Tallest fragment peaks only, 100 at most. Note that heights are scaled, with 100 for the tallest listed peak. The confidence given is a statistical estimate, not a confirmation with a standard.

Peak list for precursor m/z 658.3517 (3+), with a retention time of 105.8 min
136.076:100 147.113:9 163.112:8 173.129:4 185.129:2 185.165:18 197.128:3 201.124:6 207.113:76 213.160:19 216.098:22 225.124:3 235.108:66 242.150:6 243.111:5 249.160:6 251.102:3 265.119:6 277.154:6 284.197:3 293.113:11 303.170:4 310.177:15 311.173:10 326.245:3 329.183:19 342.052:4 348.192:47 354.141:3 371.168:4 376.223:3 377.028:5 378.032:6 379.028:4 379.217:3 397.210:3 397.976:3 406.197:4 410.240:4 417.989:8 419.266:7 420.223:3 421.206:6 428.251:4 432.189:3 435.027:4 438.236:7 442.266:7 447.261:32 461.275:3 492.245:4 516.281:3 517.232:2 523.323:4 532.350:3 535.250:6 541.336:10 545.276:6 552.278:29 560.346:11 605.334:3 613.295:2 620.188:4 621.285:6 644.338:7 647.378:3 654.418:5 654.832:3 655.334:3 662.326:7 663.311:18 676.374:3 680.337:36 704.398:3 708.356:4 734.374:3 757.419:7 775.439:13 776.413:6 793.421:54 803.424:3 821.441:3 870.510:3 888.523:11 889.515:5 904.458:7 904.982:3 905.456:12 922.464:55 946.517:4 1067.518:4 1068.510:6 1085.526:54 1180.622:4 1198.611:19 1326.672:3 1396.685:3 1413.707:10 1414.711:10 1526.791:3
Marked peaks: 147.113 is y1 +K, 310.177 is y2 +Y, 438.236 is y3 +Q, 552.278 is y4 +N, 680.337 is y5 +Q, 793.421 is y6 +L, 397.210 is y6^2, 922.464 is y7 +E, 1085.526 is y8 +Y, 1198.611 is y9 +L, 1326.672 is y10 +Q, 1413.707 is y11 +S, 1526.791 is y12 +I, 235.108 is b2 +AY, 348.192 is b3 +L, 447.261 is b4 +V, 560.346 is b5 +I, 647.378 is b6 +S, 775.439 is b7 +Q, 888.523 is b8 +L, 1180.622 is b10 +YE, 420.223 is y3-H2O, 421.206 is y3-NH3, 535.250 is y4-NH3, 663.311 is y5-NH3, 904.458 is y7-H2O, 1067.518 is y8-H2O, 1068.510 is y8-NH3, 654.832 is y10-H2O^2, 1396.685 is y11-NH3, 757.419 is b7-H2O, 870.510 is b8-H2O, 207.113 is a2, 419.266 is a4, 532.350 is a5, 173.129 is IS-CO internal, 185.165 is LV-CO internal, 201.124 is IS internal, 213.160 is LV internal, 216.098 is SQ internal, 242.150 is QL internal, 243.111 is QN internal, 249.160 is YL-CO internal, 265.119 is YE-CO internal, 277.154 is YL internal, 293.113 is YE internal, 311.173 is ISQ-H2O internal, 326.245 is LVI internal, 329.183 is ISQ internal, 371.168 is QNQ internal, 376.223 is YLV internal, 406.197 is LYE internal, 428.251 is VISQ internal, 442.266 is ISQL internal, 492.245 is SQLY internal, 136.076 is Y immonium, 655.334 is y10-H2O^2 M+1, 1414.711 is y11 M+1
Plausible peptides: {"AYLVISQLYELQNQYK": "99%"}
Modifications: none
Formula: C92H141N21O27
Precursor mass error: +1.4 ppm
Backbone bonds with an ion: 14 of 15
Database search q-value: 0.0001
Protein's organism: Saccharomyces cerevisiae
Observed mass: 1972.033 Da
Order not shown by the fragments: A1-Y2

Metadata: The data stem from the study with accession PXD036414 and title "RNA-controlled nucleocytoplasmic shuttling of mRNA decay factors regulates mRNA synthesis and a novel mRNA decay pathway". Organism of origin: Saccharomyces cerevisiae. Experimental condition: treatment: anti-FLAG pull-down (bait Xrn1-FLAG); extract: SDS-PAGE in-gel tryptic digest. Enzyme: trypsin. Fragmentation: HCD; instrument: Q Exactive.